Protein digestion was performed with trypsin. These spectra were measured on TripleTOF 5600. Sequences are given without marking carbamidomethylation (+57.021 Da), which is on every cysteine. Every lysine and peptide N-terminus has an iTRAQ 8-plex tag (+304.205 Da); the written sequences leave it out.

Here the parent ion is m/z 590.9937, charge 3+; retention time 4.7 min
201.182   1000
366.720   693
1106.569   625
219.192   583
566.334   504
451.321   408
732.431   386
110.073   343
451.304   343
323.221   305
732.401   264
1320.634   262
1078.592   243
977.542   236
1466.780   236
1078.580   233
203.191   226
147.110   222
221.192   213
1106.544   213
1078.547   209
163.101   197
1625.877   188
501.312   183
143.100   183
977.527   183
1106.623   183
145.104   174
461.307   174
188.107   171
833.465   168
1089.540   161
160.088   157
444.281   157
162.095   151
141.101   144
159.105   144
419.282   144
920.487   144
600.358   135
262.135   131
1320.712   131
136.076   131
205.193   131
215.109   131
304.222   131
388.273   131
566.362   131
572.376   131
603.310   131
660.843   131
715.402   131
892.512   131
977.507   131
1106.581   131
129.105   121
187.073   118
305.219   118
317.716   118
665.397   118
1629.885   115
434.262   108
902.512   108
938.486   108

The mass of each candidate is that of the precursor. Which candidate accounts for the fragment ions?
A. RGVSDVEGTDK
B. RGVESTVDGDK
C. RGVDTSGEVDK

Answer: C
For the b and y ions, the match counts are 3 for A, 4 for B and 8 for C.

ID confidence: 0.99
Labelled peaks:
366.720 b4(2+)
451.321 y1
461.307 b1
501.312 b2-NH3
660.843 b10(2+)
715.402 b4-NH3
732.431 b4
833.465 b5
902.512 b6-H2O
920.487 y6-H2O
977.527 b7
1078.580 a8
1089.540 b8-NH3
1106.569 b8